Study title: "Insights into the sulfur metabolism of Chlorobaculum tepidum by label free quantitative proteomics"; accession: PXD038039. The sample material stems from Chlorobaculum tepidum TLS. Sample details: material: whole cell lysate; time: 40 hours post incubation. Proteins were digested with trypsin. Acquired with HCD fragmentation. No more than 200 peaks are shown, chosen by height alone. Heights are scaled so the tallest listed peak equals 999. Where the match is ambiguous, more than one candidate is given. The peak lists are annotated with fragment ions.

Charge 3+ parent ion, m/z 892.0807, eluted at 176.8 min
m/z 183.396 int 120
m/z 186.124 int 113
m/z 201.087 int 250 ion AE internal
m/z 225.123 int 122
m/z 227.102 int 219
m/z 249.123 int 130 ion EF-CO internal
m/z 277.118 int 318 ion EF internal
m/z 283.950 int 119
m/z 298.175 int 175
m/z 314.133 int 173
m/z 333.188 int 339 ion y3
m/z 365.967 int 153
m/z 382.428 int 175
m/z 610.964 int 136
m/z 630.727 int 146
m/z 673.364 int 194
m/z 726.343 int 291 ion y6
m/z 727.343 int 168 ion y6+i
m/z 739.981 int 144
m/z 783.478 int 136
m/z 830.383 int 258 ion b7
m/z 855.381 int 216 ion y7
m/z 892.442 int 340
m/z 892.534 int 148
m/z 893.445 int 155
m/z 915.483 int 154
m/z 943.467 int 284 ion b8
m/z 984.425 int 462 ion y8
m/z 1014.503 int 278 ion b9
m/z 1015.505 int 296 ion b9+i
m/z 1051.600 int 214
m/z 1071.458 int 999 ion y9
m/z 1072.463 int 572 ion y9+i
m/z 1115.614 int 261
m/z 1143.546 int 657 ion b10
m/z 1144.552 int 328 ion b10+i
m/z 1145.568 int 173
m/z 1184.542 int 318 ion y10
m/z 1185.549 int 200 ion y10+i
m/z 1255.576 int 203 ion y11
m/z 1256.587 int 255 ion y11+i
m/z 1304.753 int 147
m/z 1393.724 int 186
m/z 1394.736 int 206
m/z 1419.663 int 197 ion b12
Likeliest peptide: AMNRDELLAEFEAISEEYTETGR
Match confidence: 99%
Mods: none
Molecular formula: C113H176N30O43S
Monoisotopic mass: 2673.2228 Da
Protein match: Glutamine amidotransferase, class I (CT0512, Q8KF20)
Protein positions: 202-224
Stretches of unproven order: A1-L7, F11-E12, Y18-E20, T21-R23